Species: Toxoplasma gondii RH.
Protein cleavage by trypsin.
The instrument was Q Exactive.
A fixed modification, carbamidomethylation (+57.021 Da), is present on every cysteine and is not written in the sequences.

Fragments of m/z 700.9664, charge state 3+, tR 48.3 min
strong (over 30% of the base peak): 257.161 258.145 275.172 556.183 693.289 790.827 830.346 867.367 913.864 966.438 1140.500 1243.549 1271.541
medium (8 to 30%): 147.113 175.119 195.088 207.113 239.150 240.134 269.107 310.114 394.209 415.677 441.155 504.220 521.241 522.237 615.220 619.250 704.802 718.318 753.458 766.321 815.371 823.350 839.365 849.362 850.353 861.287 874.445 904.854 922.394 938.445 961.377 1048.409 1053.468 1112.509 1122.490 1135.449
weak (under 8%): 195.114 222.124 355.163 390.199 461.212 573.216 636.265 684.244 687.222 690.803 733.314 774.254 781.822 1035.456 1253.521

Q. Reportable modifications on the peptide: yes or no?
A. No modification to report.

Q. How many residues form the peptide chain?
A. The peptide is 18 residues long.

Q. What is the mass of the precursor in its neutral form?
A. Result 2099.877 Da; calc: (m/z − 1.00728) × 3.

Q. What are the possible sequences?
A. MSERDFTVSSMHGDMDQK
Confidence in the match: 99%

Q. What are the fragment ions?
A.
147.113  y1
195.088  int HG
257.161  y2-H2O
258.145  y2-NH3
269.107  int MH
275.172  y2
310.114  int HGD
390.199  y3
415.677  y7^2
441.155  int MHGD
504.220  b4
521.241  y4
619.250  b5
636.265  y5
693.289  y6
704.802  b12^2
733.314  b13^2
766.321  b6
781.822  b14-H2O^2
790.827  b14^2
830.346  y7
849.362  b7-H2O
867.367  b7
904.854  b16-H2O^2
913.864  b16^2
938.445  a8
961.377  y8
966.438  b8
1035.456  b9-H2O
1048.409  y9
1053.468  b9
1112.509  a10
1122.490  b10-H2O
1135.449  y10
1140.500  b10
1243.549  a11
1253.521  b11-H2O
1271.541  b11